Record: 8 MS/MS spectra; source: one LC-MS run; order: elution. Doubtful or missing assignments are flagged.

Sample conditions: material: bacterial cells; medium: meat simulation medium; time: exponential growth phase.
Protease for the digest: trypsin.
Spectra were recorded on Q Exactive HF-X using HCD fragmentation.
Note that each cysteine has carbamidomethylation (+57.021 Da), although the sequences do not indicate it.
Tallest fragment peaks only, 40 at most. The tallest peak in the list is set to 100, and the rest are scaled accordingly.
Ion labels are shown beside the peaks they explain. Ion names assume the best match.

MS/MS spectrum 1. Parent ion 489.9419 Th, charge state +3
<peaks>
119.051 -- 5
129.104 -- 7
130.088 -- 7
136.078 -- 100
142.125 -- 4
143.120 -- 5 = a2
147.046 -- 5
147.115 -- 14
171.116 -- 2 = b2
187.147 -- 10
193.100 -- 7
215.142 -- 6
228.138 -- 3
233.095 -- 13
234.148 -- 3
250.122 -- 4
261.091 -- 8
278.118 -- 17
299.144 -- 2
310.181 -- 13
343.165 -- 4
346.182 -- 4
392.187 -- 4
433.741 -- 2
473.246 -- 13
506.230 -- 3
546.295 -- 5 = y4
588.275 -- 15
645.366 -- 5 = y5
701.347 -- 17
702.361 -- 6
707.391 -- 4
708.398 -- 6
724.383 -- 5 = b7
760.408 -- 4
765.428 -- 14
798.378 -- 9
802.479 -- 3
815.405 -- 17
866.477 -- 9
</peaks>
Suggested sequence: LGRPNGEVVEELR
Match confidence: 65%
Competing matches: none of these - 35%

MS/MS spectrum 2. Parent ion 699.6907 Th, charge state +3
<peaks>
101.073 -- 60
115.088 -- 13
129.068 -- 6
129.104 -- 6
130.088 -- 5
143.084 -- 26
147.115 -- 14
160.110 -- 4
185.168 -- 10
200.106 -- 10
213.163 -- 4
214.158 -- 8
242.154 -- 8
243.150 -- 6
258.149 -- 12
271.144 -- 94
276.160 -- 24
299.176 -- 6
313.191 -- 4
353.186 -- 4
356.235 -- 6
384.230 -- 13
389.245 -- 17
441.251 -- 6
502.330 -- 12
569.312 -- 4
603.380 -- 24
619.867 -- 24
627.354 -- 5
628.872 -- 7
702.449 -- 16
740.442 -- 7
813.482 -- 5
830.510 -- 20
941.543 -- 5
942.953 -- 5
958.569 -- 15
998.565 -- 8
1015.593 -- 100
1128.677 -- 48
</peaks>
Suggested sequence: not identified

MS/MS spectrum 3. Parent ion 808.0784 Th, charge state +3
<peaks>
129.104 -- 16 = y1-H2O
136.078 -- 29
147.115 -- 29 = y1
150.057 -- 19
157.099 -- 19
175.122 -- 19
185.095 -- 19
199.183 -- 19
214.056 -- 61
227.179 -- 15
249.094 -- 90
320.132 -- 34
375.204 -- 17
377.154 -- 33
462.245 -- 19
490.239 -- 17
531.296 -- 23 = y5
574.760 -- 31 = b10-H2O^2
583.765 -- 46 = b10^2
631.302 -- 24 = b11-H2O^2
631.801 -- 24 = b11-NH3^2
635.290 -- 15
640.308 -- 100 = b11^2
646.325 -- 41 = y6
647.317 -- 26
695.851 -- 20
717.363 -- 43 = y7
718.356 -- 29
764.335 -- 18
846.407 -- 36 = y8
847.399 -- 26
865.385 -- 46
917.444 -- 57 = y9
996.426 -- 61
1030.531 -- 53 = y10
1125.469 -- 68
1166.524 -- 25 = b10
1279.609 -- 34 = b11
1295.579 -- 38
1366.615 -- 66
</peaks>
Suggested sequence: ELENHQEATNLIIAEAN(+0.98)GNNVK
Match confidence: 90%

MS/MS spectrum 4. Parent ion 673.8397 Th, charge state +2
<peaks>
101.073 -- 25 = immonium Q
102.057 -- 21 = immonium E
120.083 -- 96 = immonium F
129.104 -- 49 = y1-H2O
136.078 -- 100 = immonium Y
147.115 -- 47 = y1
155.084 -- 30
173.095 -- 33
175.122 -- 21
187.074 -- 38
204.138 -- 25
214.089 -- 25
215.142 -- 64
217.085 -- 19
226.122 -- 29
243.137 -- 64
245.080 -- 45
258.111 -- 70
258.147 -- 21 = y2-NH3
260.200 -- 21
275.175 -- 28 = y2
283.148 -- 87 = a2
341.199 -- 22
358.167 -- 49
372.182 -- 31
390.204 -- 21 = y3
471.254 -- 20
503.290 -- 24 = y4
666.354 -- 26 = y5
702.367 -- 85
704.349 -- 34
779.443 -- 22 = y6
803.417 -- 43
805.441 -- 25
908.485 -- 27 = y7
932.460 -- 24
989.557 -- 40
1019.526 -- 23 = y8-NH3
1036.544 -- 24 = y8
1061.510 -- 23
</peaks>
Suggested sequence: FYQELYLDQK
Match confidence: 90%

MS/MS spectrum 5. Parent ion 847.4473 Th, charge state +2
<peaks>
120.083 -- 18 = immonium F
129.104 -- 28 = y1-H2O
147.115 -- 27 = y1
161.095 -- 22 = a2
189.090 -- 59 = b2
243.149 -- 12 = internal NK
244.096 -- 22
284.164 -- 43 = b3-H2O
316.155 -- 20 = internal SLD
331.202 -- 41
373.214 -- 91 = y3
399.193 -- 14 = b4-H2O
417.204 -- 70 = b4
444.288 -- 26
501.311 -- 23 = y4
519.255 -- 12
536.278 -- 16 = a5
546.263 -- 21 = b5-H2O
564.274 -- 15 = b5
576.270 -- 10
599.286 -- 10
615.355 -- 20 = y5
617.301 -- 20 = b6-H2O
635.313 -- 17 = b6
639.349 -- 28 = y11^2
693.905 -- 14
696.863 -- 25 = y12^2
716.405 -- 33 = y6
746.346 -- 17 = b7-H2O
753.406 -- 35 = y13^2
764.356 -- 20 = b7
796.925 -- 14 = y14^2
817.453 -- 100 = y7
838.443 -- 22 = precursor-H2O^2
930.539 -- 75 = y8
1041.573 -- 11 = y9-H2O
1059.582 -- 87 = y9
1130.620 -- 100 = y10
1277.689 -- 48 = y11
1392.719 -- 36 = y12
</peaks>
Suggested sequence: TSLDFAEITTNKPEK
Match confidence: 99%

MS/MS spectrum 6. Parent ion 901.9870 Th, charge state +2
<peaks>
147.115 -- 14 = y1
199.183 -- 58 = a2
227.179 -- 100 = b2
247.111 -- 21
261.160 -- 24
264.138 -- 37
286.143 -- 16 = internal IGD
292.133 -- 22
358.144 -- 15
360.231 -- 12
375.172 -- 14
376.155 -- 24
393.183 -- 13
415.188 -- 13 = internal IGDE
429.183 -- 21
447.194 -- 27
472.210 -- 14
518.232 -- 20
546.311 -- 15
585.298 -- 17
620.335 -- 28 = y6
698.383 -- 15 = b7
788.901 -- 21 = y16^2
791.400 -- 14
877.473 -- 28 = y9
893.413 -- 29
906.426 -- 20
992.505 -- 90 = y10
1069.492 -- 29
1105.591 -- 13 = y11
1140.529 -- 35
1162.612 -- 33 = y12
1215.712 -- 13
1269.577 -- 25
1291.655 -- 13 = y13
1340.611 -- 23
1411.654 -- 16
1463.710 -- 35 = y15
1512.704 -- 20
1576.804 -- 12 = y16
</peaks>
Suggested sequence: ILIGDEGIN(+0.98)GTVSGTVEK
Match confidence: 99%

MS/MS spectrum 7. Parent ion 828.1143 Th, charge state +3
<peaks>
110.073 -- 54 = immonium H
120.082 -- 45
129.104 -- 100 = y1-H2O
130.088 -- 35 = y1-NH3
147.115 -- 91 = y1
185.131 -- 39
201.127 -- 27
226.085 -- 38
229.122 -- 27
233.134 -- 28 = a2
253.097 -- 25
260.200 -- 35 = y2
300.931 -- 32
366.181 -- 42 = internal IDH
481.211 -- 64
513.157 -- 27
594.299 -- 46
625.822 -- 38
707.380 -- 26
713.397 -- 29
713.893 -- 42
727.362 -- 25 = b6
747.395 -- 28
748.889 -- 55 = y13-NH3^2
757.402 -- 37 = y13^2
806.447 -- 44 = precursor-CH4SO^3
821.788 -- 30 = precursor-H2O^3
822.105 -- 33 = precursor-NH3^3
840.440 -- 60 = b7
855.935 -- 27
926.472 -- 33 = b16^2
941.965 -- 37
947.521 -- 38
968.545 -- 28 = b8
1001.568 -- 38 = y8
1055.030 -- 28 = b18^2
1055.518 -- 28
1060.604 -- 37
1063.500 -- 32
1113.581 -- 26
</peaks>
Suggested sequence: M(+15.99)IDHTLLKPDATQEEIEQLIK as its M+1 isotope
Match confidence: 80%
Competing matches: MIDH(+15.99)TLLKPDATQEEIEQLIK as its M+1 isotope - 10%
Same sequence; the site is what is uncertain.

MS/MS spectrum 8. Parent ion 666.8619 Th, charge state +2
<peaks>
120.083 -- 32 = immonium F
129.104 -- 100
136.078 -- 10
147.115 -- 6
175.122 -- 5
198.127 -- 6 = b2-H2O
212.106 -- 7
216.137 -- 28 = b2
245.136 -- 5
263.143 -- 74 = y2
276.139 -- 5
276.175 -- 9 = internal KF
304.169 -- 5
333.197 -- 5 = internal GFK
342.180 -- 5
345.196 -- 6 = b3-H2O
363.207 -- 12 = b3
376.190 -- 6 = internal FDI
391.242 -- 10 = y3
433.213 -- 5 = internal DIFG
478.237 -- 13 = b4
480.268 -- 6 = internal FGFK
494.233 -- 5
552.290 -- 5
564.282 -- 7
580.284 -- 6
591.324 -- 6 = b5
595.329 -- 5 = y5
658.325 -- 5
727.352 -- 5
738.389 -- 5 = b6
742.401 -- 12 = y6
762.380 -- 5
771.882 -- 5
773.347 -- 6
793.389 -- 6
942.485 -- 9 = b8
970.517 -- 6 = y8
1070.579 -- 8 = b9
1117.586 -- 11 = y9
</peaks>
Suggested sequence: SKFDIFGFKPF
Match confidence: 99%